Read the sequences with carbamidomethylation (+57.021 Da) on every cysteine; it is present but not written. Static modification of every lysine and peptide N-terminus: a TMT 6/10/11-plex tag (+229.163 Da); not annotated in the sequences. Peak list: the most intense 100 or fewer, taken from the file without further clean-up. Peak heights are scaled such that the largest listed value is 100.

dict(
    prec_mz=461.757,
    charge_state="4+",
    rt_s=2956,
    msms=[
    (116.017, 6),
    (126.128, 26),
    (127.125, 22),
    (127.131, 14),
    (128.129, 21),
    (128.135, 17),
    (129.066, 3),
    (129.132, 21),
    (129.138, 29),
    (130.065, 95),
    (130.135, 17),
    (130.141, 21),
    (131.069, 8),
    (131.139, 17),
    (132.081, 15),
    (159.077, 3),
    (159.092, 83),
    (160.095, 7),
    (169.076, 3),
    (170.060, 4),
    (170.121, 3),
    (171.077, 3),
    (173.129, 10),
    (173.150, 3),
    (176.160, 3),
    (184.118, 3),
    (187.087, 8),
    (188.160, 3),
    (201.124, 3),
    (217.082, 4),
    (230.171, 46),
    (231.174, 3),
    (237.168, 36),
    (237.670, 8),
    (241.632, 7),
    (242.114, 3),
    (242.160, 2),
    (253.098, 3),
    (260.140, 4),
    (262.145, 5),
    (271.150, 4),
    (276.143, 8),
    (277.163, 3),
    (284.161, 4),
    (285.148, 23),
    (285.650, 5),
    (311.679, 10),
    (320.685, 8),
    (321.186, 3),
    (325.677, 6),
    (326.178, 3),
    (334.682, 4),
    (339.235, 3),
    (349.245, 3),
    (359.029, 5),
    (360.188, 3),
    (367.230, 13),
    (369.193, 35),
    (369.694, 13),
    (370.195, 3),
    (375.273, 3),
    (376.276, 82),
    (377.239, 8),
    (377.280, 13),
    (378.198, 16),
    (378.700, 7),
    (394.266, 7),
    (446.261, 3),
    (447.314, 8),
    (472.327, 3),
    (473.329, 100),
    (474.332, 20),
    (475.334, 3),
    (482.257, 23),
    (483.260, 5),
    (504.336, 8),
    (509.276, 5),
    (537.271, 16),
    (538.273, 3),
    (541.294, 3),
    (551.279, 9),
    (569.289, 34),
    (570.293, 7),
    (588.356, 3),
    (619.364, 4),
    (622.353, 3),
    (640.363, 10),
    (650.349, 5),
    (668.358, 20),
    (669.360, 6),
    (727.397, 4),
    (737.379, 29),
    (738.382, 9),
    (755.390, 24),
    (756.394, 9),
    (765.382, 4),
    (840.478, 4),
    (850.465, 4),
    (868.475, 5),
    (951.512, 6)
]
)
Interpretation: HDSVSLTWTDPK
Est. probability: 99%
Modified residues: only the fixed ones; Theoretical neutral mass: 1842.9882 Da; Share of listed intensity explained: 77%; Bond coverage: 9 of 11; Observed mass: 1842.999 Da; Residues whose order the peaks leave open: T7-T9
Interpreted peaks: [(376.276, "y1"), (473.329, "y2"), (237.168, "y2^2"), (588.356, "y3"), (367.230, "b1"), (184.118, "b1^2"), (482.257, "b2"), (241.632, "b2^2"), (569.289, "b3"), (285.148, "b3^2"), (668.358, "b4"), (334.682, "b4^2"), (755.390, "b5"), (378.198, "b5^2"), (868.475, "b6"), (551.279, "b3-18"), (276.143, "b3-18^2"), (650.349, "b4-18"), (325.677, "b4-18^2"), (737.379, "b5-18"), (369.193, "b5-18^2"), (850.465, "b6-18"), (951.512, "b7-18"), (339.235, "a1"), (541.294, "a3"), (640.363, "a4"), (727.397, "a5"), (840.478, "a6"), (173.129, "internal SL-28"), (201.124, "internal SL"), (217.082, "internal TD"), (159.092, "immonium W"), (230.171, "intact tag"), (126.128, "tag reporter"), (127.125, "tag reporter"), (127.131, "tag reporter"), (128.129, "tag reporter"), (128.135, "tag reporter"), (129.132, "tag reporter"), (129.138, "tag reporter"), (130.135, "tag reporter"), (130.141, "tag reporter"), (131.139, "tag reporter"), (160.095, "immonium W iso1"), (231.174, "intact tag iso1"), (237.670, "y2^2 iso1"), (285.650, "b3^2 iso1"), (326.178, "b4-18^2 iso1"), (369.694, "b5-18^2 iso1"), (370.195, "b5-18^2 iso2"), (377.280, "y1 iso1"), (378.700, "b5^2 iso1"), (474.332, "y2 iso1"), (475.334, "y2 iso2"), (483.260, "b2 iso1"), (570.293, "b3 iso1"), (669.360, "b4 iso1"), (738.382, "b5-18 iso1"), (756.394, "b5 iso1")]

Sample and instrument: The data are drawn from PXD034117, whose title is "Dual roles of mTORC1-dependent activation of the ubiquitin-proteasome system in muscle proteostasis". The origin of the sample is Mus musculus. Conditions of this sample: material: skeletal muscle. Digestion of the proteins employed trypsin. Recorded on Q Exactive HF.